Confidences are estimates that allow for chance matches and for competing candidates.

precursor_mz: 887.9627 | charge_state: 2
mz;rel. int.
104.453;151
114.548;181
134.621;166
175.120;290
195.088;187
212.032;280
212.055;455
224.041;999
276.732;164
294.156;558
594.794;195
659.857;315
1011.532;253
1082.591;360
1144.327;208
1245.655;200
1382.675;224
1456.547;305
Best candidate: HGVVHYAVANMPGAVPR (good)
Calculated monoisotopic mass: 1773.9097 Da | Source protein: Alanine dehydrogenase (ald, Q08352) | Taxon: Bacillus subtilis | Residues the ladder does not order: H1-G2, V8-P16
Fragment assignments: 294.156 (b3); 1082.591 (y11); 175.120 (y1); 1011.532 (y10); 1382.675 (y13); 1245.655 (y12); 195.088 (b2)

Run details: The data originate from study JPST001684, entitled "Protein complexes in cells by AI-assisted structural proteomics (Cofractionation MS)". This one is from Bacillus subtilis subsp. subtilis str. 168. The sample: strain: 168. Enzyme used for proteolysis: trypsin. Run on Q Exactive.